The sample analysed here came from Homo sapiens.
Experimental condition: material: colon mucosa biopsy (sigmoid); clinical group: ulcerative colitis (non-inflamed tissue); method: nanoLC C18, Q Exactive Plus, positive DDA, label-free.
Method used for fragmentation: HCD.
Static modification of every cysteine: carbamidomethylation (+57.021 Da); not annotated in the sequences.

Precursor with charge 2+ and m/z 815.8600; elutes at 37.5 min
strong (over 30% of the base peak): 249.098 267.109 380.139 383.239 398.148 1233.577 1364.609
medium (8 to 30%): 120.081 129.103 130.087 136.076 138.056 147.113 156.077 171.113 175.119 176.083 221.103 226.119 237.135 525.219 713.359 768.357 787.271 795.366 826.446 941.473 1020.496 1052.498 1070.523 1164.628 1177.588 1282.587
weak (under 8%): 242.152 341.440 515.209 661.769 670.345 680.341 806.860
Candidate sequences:
* EHMYEDISQDHVK [0.99]
Modifications: none
Elemental formula: C69H103N19O25S
Error: -2.4 ppm
Explained intensity: 72%
Backbone bonds with an ion: 8 of 12
Protein match: Ubiquitin-like-conjugating enzyme ATG3 (ATG3, Q9NT62)
Measured neutral mass: 1629.705 Da
Residues the ladder does not order: E1-H2, S8-D10, H11-V12
Fragment assignments: 129.103 [y1-H2O], 130.087 [y1-NH3], 136.076 [imm. Y], 147.113 [y1], 237.135 [internal HV], 249.098 [b2-H2O], 267.109 [b2], 380.139 [b3-H2O], 383.239 [y3], 398.148 [b3], 713.359 [y6], 787.271 [b6-H2O], 806.860 [p-H2O^2], 826.446 [y7], 941.473 [y8], 1052.498 [y9-H2O], 1070.523 [y9], 1233.577 [y10], 1364.609 [y11]